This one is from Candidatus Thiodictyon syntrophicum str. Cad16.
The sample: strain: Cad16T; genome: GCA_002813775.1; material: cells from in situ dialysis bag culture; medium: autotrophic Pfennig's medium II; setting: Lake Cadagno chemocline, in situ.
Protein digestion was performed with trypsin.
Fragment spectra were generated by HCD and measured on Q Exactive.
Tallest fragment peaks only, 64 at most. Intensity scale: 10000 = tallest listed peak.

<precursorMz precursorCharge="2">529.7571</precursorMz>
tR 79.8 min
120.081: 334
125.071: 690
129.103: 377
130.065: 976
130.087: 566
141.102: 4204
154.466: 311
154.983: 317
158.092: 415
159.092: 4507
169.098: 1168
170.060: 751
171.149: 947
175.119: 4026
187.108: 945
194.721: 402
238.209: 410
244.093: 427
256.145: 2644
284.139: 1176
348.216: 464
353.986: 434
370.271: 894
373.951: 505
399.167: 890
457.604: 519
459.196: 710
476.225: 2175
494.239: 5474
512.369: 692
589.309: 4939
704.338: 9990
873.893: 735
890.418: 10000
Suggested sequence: APWDLWDR
ID confidence: 0.99
Other possibilities: none
PTMs: none; Elemental formula: C50H67N13O13; Explained intensity: 82%; Cleavages seen: 6 of 7; From protein: Chaperone protein HtpG (htpG, A0A2K8U5H4); Organism: Candidatus Thiodictyon; Neutral mass: 1057.500 Da
Marked peaks: y1 (175.119), y3 (476.225), y4 (589.309), y5 (704.338), y6 (890.418), y7++ (494.239), b2 (169.098), y1-NH3 (158.092), y3-NH3 (459.196), a2 (141.102), internal PW-CO (256.145), internal PW (284.139), internal PWD (399.167), imm W (159.092)